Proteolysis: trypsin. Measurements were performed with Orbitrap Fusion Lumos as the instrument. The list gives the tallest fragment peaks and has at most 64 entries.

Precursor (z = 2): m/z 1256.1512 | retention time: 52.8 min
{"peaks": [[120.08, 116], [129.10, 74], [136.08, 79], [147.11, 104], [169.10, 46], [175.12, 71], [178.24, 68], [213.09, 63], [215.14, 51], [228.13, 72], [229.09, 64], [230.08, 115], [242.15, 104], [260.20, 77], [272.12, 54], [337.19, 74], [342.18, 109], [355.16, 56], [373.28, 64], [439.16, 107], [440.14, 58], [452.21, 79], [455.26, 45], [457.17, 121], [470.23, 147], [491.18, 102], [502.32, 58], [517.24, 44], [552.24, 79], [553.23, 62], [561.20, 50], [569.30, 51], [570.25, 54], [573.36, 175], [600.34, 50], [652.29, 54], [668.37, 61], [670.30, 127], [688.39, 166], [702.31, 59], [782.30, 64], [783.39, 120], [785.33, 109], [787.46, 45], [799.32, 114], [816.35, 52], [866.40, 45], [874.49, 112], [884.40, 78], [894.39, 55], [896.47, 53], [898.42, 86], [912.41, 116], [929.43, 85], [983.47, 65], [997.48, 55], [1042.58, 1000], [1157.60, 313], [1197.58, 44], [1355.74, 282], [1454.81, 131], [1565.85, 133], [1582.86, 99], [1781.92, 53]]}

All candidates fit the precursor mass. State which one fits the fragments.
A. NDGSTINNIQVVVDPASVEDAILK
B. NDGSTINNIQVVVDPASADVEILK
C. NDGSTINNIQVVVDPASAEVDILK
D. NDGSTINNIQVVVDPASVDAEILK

Answer: D
In terms of matched b and y ions, the counts are 15 for A, 15 for B, 14 for C and 17 for D.

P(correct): 99%
Peak identities:
* 129.10 = y1-18
* 147.11 = y1
* 169.10 = internal-PA
* 213.09 = internal-DP
* 215.14 = internal-TI
* 228.13 = internal-IN
* 229.09 = internal-NN
* 230.08 = b2
* 242.15 = internal-IQ
* 260.20 = y2
* 342.18 = internal-INN
* 373.28 = y3
* 455.26 = internal-INNI
* 457.17 = b5-18
* 470.23 = internal-PASVD
* 502.32 = y4
* 570.25 = b6-18
* 573.36 = y5
* 688.39 = y6
* 702.31 = b7
* 787.46 = y7
* 799.32 = b8-17
* 816.35 = b8
* 874.49 = y8
* 912.41 = b9-17
* 929.43 = b9
* 1042.58 = y10
* 1157.60 = y11
* 1355.74 = y13
* 1454.81 = y14
* 1565.85 = y15-17
* 1582.86 = y15